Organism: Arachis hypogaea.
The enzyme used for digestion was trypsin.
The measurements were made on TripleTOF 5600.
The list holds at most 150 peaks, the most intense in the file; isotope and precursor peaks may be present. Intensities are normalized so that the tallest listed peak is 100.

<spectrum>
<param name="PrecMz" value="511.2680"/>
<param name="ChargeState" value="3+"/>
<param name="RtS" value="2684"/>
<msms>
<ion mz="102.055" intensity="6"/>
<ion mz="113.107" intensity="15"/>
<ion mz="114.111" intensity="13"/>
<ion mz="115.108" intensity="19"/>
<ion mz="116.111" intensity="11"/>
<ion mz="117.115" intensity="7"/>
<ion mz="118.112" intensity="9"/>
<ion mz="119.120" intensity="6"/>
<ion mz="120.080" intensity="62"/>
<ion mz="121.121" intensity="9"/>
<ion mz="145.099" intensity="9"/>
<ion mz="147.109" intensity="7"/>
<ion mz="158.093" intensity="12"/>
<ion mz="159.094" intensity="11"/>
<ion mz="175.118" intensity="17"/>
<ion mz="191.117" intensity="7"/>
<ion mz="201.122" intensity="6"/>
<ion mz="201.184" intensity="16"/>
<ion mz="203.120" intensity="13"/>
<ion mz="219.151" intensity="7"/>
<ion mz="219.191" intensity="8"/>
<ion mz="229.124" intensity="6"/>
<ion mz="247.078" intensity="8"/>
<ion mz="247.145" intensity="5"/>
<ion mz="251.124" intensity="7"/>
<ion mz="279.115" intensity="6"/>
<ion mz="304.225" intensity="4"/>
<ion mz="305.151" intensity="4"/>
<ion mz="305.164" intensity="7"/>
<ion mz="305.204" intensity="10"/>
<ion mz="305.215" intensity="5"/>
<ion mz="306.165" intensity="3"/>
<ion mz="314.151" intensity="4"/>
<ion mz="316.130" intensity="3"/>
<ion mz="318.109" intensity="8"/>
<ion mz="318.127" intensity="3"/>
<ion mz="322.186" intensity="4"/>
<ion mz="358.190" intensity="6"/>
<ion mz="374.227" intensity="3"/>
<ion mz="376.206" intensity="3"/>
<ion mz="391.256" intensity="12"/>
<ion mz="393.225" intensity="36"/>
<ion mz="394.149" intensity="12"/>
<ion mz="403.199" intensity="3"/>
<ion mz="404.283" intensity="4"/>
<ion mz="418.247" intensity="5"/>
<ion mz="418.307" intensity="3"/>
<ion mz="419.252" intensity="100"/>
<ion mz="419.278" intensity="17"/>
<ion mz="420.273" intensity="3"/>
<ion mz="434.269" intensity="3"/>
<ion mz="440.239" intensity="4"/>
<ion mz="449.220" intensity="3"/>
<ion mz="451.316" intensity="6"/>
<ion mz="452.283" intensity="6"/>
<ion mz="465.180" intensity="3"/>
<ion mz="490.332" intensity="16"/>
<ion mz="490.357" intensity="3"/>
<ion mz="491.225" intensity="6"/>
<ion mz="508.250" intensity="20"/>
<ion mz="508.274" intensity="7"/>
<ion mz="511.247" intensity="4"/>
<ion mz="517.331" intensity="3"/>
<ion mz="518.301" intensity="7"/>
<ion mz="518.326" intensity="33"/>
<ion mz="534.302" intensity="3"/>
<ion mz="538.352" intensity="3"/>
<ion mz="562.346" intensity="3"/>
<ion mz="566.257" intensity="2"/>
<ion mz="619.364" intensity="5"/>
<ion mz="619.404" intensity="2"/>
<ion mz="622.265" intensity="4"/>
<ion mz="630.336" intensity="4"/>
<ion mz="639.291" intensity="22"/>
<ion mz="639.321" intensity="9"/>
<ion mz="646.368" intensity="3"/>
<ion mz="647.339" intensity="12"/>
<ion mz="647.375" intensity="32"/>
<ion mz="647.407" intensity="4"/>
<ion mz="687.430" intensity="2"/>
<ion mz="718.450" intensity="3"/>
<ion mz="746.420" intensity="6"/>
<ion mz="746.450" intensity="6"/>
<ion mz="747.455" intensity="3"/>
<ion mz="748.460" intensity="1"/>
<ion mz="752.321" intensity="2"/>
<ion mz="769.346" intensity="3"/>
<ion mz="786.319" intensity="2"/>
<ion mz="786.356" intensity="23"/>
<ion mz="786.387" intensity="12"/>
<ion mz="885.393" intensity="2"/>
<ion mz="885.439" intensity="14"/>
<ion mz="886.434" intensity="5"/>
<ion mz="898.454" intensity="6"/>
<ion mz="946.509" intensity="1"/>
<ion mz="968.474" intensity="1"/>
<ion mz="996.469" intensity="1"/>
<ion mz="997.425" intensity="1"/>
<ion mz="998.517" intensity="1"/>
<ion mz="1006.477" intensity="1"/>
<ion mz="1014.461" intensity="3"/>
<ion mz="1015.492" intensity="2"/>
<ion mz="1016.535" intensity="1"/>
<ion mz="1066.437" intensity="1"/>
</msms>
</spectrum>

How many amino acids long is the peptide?
10 amino acid residues.

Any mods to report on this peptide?
Yes. Mods: an iTRAQ 8-plex tag on the N-terminus.

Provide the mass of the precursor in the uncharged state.
(m/z − 1.00728) × 3 = 1530.782 Da.

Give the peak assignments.
ion	m/z
y1 +R	175.118
y2 +F	322.186
y3 +A	393.225
y4 +D	508.250
y5 +M	639.291
y6 +F	786.356
y7 +V	885.439
y8 +E	1014.461
b1 +(itraq8)-N	419.252
b2 +V	518.326
b3 +E	647.375
b4 +V	746.420
y1-NH3	158.093
y2-NH3	305.164
y4-NH3	491.225
y5-NH3	622.265
y6-NH3	769.346
y8-H2O	996.469
y8-NH3	997.425
b3-NH3	630.336
a1	391.256
a2	490.332
a3	619.364
int(VF)	247.145
int(FM)	279.115
int(MDA)	318.109
int(FMDA)	465.180
immonium E	102.055
tag ion	305.215
reporter	113.107
reporter	114.111
reporter	115.108
reporter	116.111
reporter	117.115
reporter	118.112
reporter	119.120
reporter	121.121
y2-NH3 iso1	306.165
y7 iso1	886.434

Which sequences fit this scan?
(itraq8)-NVEVFMDAFR [0.99]

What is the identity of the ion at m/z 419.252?
That's b1 at m/z 419.252, in other words the first residue (N), charge 1+.

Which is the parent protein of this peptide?
E3 UFM1-protein ligase 1 homolog (Ahy_B03g068445, A0A445A9Q6), residues 707 to 716 (shared; other genes: 4).